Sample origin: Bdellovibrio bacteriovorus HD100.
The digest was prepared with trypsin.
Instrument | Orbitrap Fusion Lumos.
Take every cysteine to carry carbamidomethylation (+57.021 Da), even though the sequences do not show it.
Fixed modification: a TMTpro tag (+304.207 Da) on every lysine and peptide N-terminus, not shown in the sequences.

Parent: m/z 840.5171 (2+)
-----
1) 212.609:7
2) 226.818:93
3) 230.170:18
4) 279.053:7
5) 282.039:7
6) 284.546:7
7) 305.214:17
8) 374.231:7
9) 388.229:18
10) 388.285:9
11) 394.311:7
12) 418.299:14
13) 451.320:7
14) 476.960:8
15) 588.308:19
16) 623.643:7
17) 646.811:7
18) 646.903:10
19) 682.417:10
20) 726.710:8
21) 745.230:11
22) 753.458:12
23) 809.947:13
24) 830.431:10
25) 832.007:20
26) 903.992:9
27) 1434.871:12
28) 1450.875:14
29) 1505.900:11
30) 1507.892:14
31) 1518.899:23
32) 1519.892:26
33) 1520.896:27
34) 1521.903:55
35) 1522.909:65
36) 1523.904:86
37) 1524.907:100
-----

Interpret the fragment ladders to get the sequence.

For the precursor at m/z 840.5171 in charge state 2+, the neutral mass is 1679.020 Da.

From the C-terminus, the y series, with water plus one proton (19.018) as its origin:
y? 388.229: +369.211 = a stretch that the mass alone does not identify
y? 588.308: +200.079 = maybe A + E; order not shown
y? 830.431: +242.123 = maybe E + L/I; order not shown
Between the last y ion and the whole peptide (MH+): 849.60 = maybe K(+304.21) + L/I, after taking off the terminal +304.21; order not shown

b series from the N-terminal end, starting value H+ (1.007):
b1 418.299: +417.292 = L/I with the terminal +304.21
b? 1434.871: +1016.572 = a stretch that the mass alone does not identify
b? 1505.900: +71.029 = A
Gap between the last b ion and the whole peptide (MH+, less water): 156.12 = R

b 418.299 plus y 830.431 differs from the neutral mass plus two protons by 432.30 = K(+304.21)
b 1434.871 plus y 388.229 differs from the neutral mass plus two protons by 142.07 = perhaps A + A

From these steps alone: LK[242.123][200.079][142.07]AR. Leu and Ile weigh the same, so both are written L.

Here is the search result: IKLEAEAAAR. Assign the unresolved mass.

242.123 Da is LE, whose residues add up to 242.127.
200.079 Da is AE, whose residues add up to 200.080.
142.07 Da is AA, whose residues add up to 142.074.
Its calculated mass is 1679.023 Da, and the precursor gives 1679.020.

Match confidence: 99%
Explained peaks: 305.214 is cleaved tag; 388.229 is y4; 418.299 is b1; 588.308 is y6; 646.903 is b6^2+; 682.417 is b7^2+; 753.458 is b9^2+; 830.431 is y8; 832.007 is parent-NH3^2+; 1434.871 is b8; 1505.900 is b9